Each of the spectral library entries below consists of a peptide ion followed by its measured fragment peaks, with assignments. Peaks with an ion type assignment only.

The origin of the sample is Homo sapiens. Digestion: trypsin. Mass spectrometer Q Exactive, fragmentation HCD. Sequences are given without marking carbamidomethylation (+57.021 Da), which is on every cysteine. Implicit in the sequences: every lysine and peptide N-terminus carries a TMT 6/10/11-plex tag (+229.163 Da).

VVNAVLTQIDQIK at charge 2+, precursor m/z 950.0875
230.170 100 cleaved tag
285.156 9 internal VNA
301.244 34 a1
329.239 56 b1
376.276 67 y1
428.307 25 b2
489.359 17 y2
542.350 40 b3
585.393 15 a4
600.392 13 y3-NH3
613.387 54 b4
617.419 36 y3
684.462 10 a5
712.455 48 b5
732.445 16 y4
825.540 26 b6
845.530 11 y5
926.588 13 b7
973.592 8 y6
1054.647 8 b8
1074.636 19 y7
1187.720 16 y8
1282.758 12 b10
Conf.: 99%

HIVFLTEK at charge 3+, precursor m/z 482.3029
120.081 57 imm(F)
185.165 39 internal IV-CO
213.160 28 internal IV
230.170 84 cleaved tag
240.660 6 b2²⁺
290.194 9 b3²⁺
339.234 12 a1
367.229 86 b1
376.276 100 y1
452.318 10 a2
480.313 73 b2
487.308 7 y2-H2O
505.319 31 y2
579.382 54 b3
606.367 53 y3
698.455 5 a4
719.451 9 y4
726.451 17 b4
866.521 7 y5
Conf.: 99%

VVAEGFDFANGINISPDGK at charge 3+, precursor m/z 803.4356
120.081 61 imm(F)
172.072 10 internal NG
200.140 8 internal IN-CO
228.135 10 internal IN
230.171 34 cleaved tag
235.108 6 internal FD-CO
243.109 8 internal ANG
263.103 8 internal FD
285.156 7 internal NGI
301.244 9 a1
320.124 8 internal GFD
323.193 8 y4²⁺
329.239 23 b1
376.277 9 y1
390.178 5 internal FANG
428.308 24 b2
433.298 82 y2
499.345 26 b3
548.326 20 y3
628.388 36 b4
645.378 75 y4
685.410 31 b5
732.411 63 y5
832.479 18 b6
845.495 10 y6
942.515 4 y7-NH3
947.505 100 b7
959.538 18 y7
1066.580 6 a8
1094.575 19 b8
1165.612 14 b9
1279.651 6 b10
1336.672 11 b11
Conf.: 99%